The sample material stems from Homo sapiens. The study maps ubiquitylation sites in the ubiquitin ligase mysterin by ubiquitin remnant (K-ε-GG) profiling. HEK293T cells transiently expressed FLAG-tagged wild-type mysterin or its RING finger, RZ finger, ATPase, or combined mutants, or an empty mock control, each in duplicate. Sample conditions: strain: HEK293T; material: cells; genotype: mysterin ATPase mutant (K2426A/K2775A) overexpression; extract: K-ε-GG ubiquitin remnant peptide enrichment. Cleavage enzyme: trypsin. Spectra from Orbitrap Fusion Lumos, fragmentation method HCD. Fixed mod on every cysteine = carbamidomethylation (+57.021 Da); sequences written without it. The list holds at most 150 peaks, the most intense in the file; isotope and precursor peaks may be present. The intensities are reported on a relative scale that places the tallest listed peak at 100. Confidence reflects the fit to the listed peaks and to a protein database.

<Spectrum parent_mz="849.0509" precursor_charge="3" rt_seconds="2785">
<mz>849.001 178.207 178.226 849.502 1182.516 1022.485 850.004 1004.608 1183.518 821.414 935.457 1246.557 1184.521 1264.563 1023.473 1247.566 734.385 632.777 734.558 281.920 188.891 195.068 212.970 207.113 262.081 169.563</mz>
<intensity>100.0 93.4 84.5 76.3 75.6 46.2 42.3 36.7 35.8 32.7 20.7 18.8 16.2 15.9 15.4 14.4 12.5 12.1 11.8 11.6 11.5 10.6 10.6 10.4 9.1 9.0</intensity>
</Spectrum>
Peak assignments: y5 (734.385), y6 +S (821.414), y7 +N (935.457), y8 +S (1022.485), y9 +C (1182.516), b13 (1264.563), b13 2+ (632.777), b13-H2O (1246.557), a2 (207.113), y9 isotope (1183.518), y9 2nd isotope (1184.521), b13-H2O isotope (1247.566)
Proposed peptide: AYSPLHGGSGSYSVCSNSDTK(+114.04)TR
Assignment confidence: fairly confident
Intensity explained: 37% | Cleavages seen: 6 of 22 | From protein: Store-operated calcium entry-associated regulatory factor (SARAF, Q96BY9) | Order not shown by the fragments: A1-S13, D19-R23